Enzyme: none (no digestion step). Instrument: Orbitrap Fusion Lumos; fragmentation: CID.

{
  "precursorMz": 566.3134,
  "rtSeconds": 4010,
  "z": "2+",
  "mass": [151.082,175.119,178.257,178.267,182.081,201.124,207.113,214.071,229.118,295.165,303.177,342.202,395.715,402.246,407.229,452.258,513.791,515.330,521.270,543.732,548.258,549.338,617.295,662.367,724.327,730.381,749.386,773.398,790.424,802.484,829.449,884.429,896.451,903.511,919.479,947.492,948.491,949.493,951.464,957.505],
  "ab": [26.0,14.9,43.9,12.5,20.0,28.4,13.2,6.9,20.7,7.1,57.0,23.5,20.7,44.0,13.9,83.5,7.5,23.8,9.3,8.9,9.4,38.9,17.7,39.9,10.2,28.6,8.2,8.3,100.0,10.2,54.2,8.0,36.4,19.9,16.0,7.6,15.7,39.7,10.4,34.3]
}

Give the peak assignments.
y1 at 175.119; y2 at 303.177; y3 at 402.246; y4 at 515.330; y5 at 662.367; y6 at 790.424; y6^2+ at 395.715; y7 at 903.511; y7^2+ at 452.258; b2 at 229.118; b3 at 342.202; b5 at 617.295; b6 at 730.381; b7 at 829.449; b8 at 957.505; y6-NH3 at 773.398; a2 at 201.124

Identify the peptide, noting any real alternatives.
DLIQM[Oxidation]LVQR
Match probability: 0.99
Further peaks fit a co-eluting peptide: SFFDLNPKY [z=2] - y1 at 182.081; y3 at 407.229; y4 at 521.270; b6 at 724.327; y6 at 749.386; y7 at 896.451